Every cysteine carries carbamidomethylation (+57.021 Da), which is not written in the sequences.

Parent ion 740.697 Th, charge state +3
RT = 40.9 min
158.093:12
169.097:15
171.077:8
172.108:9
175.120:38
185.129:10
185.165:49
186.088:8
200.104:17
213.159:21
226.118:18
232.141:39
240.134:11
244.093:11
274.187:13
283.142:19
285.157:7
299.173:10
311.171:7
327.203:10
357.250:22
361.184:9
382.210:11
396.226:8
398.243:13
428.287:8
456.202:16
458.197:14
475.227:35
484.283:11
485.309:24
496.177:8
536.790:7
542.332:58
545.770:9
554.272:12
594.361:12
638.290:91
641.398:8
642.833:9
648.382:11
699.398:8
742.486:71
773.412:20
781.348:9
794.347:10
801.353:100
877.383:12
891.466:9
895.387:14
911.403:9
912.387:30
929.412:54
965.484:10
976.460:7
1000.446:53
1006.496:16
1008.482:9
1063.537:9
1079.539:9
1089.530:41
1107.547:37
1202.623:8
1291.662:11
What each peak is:
y1+ +R	175.120
y2+ +G	232.141
y3+ +E	361.184
y4+ +N	475.227
y5+ +Y	638.290
y6+ +Y	801.353
y7+ +Q	929.412
y8+ +A	1000.446
b2+ +LV	213.159
b3+ +N	327.203
b4+ +A	398.243
b6+ +IH	648.382
b8+ +NE	891.466
b9+ +D	1006.496
b10+ +T	1107.547
b10++	554.272
b12+ +LA	1291.662
y1-NH3+	158.093
y4-NH3+	458.197
y7-H2O+	911.403
y7-NH3+	912.387
y7-H2O++	456.202
b10-H2O+	1089.530
b10-NH3++	545.770
b11-H2O+	1202.623
a2+	185.165
AQ-CO internal	172.108
AI internal	185.129
NA internal	186.088
AQ internal	200.104
NE internal	244.093
VNA internal	285.157
NAI internal	299.173
HNED internal	496.177
Best candidate: LVNAIHNEDTLAQYYNEGR (99%)
Mods: none; Molecular formula: C96H146N28O33; Calculated mass: 2219.0607 Da; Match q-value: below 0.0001; Protein: Argininosuccinate synthase (argG, A0ABY6IEV7); Position in protein: 307-325; Order not fixed by the main ion series: L1-V2, I5-H6, N7-E8

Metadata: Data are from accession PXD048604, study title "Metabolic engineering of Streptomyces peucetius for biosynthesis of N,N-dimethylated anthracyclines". The specimen is from Streptomyces peucetius subsp. caesius. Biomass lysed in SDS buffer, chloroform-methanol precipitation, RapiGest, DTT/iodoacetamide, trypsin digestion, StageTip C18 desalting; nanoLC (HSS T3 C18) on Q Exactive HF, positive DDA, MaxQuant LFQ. Enzyme used for proteolysis: trypsin. Precursors were fragmented using HCD; instrument: Q Exactive HF.